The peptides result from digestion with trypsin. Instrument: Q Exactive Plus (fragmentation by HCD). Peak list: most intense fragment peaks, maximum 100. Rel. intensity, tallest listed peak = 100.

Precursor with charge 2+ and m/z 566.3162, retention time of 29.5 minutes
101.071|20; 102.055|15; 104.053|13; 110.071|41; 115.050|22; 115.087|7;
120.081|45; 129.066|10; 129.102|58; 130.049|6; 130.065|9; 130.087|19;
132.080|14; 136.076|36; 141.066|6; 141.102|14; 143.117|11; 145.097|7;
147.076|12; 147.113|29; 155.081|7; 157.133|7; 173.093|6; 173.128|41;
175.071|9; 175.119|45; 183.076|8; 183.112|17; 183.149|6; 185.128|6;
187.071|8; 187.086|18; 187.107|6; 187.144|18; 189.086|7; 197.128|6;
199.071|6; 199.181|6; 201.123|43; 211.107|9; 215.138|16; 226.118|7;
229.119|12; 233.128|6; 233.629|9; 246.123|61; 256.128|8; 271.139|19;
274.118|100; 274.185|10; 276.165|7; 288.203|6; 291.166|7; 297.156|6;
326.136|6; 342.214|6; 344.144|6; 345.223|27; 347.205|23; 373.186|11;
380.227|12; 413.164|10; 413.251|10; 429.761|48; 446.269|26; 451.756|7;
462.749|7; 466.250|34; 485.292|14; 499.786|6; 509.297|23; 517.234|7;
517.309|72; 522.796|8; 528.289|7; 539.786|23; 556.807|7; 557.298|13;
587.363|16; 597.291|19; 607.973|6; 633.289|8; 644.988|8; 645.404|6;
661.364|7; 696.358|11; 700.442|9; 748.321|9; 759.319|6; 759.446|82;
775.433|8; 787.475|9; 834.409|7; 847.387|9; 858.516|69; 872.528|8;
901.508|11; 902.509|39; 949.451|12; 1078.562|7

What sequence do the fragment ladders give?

Converting the precursor at m/z 566.3162 (2+) to neutral mass gives 1130.618 Da.

Beginning at water plus a proton (19.018), read the y ions from the C-terminus:
y1 175.119: +156.101 = R
y2 276.165: +101.046 = T
y3 347.205: +71.040 = A
y4 446.269: +99.064 = V
y5 517.309: +71.040 = A
y 759.446: +242.137 = a gap that fits E + L/I, or K + N (order open)
y 858.516: +99.070 = V
Final y -> MH+: 273.11 = a gap that fits S + W (order open)

Stepping through the b ions from the N-terminus, beginning from a proton (1.007):
b2 274.118: +273.111 = a gap that fits S + W (order open)
b3 373.186: +99.068 = V

That gives [273.111]V[242.137]AVATR; these steps do not settle the rest.

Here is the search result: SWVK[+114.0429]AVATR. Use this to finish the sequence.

273.111 Da is SW, whose residues add up to 273.111.
242.137 Da is K[+114.0429], whose residues add up to 242.138.
The whole peptide comes to 1130.620 Da, against 1130.618 measured.

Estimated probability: 99%
Peak labels: 274.12 -> b2, 759.45 -> y6, 517.31 -> y5, 858.52 -> y7, 246.12 -> a2, 429.76 -> y7 2+, 175.12 -> y1, 446.27 -> y4, 347.21 -> y3, 380.23 -> y6 2+, 373.19 -> b3, 413.25 -> int VK[+114.0429]A, 522.80 -> y8 2+, 528.29 -> int WVK[+114.0429], 276.17 -> y2